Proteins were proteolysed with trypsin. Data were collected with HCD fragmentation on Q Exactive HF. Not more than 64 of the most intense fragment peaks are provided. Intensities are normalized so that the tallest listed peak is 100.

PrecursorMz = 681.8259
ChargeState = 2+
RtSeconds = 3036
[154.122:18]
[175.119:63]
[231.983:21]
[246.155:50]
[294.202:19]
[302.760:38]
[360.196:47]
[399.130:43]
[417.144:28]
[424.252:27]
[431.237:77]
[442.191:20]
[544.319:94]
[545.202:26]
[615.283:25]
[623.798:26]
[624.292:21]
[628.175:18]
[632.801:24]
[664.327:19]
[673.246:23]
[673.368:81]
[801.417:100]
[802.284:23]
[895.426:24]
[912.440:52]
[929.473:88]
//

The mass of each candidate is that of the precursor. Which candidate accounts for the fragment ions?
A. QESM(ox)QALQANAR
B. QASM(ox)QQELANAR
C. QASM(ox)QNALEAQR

Result: B, QASM(ox)QQELANAR. For the b and y ions, the match counts are 4 for A, 8 for B and 3 for C.

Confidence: 0.99
Interpreted peaks: y1 175.119; y2 246.155; y3 360.196; y4 431.237; y5 544.319; y6 673.368; y7 801.417; y8 929.473; y8-NH3 912.440; b4-NH3 417.144; b5-NH3 545.202